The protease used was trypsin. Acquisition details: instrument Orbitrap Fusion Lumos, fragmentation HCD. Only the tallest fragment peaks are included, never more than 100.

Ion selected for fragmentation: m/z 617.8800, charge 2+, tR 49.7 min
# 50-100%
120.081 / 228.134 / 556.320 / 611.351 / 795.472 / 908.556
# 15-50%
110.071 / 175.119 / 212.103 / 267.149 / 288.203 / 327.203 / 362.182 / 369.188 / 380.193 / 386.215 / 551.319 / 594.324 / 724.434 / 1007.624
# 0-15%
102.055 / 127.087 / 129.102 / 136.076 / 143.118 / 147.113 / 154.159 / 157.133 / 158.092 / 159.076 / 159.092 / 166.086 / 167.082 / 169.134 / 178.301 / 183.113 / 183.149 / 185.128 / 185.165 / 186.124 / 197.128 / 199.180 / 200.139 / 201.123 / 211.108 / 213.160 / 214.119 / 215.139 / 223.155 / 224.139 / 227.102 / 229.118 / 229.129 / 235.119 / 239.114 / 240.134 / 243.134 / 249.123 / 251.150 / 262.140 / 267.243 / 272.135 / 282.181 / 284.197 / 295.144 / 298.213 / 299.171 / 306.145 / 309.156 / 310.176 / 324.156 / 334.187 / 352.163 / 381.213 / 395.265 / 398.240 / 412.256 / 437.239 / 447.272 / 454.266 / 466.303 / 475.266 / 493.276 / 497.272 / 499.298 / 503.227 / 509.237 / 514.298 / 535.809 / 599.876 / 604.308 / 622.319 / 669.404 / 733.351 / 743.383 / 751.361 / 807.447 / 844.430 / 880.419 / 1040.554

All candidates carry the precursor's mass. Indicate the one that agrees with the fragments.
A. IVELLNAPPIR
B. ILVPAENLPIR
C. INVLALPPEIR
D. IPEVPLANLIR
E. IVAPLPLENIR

C
Matched b and y fragment ions: 3 for A, 2 for B, 11 for C, 2 for D and 4 for E.

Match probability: 0.99
Assigned peaks: 102.055 is Imm-E, 158.092 is y_1-NH3, 175.119 is y_1, 200.139 is a_2, 211.108 is b_2-NH3, 228.134 is b_2, 282.181 is internal ALP, 284.197 is internal VLA, 288.203 is y_2, 298.213 is internal LAL, 306.145 is internal PPE-H2O, 310.176 is b_3-NH3, 324.156 is internal PPE, 327.203 is b_3, 395.265 is internal LALP, 398.240 is y_7++, 437.239 is internal LPPE, 497.272 is y_4-NH3, 514.298 is y_4, 594.324 is y_5-NH3, 611.351 is y_5, 724.434 is y_6, 795.472 is y_7, 908.556 is y_8, 1007.624 is y_9